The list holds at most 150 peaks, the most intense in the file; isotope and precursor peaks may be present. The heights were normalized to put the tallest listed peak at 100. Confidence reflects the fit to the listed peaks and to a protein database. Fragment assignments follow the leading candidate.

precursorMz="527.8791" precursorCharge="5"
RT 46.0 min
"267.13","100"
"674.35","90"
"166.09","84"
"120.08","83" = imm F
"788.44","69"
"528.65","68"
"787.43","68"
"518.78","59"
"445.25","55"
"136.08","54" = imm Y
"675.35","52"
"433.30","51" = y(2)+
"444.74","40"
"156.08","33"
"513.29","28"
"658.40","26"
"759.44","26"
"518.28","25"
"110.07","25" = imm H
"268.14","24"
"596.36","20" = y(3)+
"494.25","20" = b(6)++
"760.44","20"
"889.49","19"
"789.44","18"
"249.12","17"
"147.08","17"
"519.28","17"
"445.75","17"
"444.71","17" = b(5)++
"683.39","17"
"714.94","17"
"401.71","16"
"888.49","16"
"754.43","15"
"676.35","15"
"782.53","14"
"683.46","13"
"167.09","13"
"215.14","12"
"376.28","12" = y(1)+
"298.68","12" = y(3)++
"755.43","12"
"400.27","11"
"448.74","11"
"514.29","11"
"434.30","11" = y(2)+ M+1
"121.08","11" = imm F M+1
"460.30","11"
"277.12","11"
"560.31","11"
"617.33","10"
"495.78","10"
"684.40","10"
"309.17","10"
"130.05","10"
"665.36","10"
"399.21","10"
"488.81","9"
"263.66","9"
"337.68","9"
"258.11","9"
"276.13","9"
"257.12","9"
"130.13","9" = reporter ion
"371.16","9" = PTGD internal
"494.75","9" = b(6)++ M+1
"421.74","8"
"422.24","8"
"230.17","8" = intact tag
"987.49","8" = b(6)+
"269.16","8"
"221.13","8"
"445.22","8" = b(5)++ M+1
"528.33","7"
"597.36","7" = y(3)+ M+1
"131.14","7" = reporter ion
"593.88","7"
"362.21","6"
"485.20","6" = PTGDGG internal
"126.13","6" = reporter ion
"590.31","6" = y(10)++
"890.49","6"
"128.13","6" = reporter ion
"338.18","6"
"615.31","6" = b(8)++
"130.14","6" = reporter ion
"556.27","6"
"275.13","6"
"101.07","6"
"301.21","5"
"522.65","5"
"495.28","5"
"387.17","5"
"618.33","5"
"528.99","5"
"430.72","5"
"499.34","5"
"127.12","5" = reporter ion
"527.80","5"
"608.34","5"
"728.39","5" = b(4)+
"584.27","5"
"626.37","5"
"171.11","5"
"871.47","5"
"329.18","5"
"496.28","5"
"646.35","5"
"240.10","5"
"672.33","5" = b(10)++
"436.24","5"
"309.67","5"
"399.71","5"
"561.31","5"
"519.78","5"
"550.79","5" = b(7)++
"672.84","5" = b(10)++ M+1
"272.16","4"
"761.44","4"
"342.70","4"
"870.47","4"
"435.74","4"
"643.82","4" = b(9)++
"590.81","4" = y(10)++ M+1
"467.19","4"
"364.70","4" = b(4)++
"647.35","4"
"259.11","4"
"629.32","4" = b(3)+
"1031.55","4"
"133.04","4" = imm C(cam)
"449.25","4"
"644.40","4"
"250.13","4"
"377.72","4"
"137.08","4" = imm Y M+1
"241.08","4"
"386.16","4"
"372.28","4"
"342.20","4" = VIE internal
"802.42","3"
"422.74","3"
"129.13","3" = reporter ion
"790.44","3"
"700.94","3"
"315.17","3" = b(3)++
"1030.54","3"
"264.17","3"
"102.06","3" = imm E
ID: (tmt)-HDFVC(cam)VIEGGLPTGDGGVYGK(tmt) (secure)
PTMs: a TMT 6/10/11-plex tag on the N-terminus, carbamidomethylation on C5 and a TMT 6/10/11-plex tag on K21
Theoretical neutral mass: 2634.3518 Da
Cleavages seen: 12 of 20
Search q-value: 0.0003
Neutral mass: 2634.359 Da
Probably co-isolated: (tmt)-APDIGAFEFQQQ, charge 3, m/z 527.27; its peaks: y(1)+ 147.08, y(2)+ 275.13, b(3)+ 513.29, b(4)+ 626.37, b(5)+ 683.39, b(6)+ 754.43, b(8)+ 1030.54

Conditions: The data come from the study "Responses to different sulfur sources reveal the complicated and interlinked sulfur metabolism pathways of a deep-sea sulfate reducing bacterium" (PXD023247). Sampled organism(s): Oceanidesulfovibrio marinus. Conditions of this sample: run type: fraction series; strain: CS1; material: cells. The digestion used trypsin. The instrument was Q Exactive Plus, and the fragmentation method was HCD.